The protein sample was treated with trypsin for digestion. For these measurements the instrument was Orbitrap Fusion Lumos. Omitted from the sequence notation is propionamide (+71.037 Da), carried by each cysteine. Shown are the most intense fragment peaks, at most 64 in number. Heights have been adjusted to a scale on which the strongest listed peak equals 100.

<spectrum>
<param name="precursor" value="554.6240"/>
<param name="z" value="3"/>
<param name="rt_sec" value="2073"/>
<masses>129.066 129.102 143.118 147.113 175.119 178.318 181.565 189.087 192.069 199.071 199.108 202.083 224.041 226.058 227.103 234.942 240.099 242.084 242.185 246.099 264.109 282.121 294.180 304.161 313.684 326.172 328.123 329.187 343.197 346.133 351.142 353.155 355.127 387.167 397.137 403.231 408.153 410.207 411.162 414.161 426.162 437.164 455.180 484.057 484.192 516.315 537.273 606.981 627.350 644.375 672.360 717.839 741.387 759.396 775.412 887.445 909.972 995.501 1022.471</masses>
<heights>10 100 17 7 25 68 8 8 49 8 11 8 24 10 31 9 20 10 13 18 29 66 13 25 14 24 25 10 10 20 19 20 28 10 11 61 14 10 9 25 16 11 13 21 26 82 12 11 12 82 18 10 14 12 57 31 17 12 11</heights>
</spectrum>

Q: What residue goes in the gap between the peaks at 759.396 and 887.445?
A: The peaks are 128.049 apart, matching glutamine (Q) with residue mass 128.059.

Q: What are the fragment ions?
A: 175.12 = y1 +R; 304.16 = y2 +E; 403.23 = y3 +V; 516.32 = y4 +L; 644.38 = y5 +Q; 775.41 = y6 +M; 242.19 = b2 +LK; 672.36 = b6; 759.40 = b7 +S; 887.45 = b8 +Q; 627.35 = y5-NH3; 313.68 = y5-H2O^2+; 537.27 = y9-H2O^2+; 741.39 = b7-H2O

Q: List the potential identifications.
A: LKAEETSQMQLVER
Assignment confidence: 99%